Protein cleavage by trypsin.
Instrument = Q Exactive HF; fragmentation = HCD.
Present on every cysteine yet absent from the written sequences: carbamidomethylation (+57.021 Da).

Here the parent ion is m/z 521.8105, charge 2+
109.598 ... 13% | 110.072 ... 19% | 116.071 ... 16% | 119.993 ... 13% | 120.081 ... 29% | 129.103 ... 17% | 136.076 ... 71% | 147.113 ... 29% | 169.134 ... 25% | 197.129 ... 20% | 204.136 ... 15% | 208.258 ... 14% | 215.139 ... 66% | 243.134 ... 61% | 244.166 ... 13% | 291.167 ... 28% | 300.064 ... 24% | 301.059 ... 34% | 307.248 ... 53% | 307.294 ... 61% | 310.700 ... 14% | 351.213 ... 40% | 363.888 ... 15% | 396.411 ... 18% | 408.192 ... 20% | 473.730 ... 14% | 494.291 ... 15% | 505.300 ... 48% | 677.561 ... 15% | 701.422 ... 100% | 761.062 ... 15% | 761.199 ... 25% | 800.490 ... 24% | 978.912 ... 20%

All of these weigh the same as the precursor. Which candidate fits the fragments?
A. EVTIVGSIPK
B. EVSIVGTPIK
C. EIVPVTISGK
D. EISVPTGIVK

C fits best. Totals of matched b and y ions: 2 for A, 1 for B, 8 for C and 3 for D.

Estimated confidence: very high
Peak assignments:
y1 147.113
y2 204.136
y3 291.167
y5 505.300
y7 701.422
y7 2+ 351.213
y8 800.490
b2 243.134
y1-H2O 129.103
a2 215.139
int. VP-CO 169.134
int. VP 197.129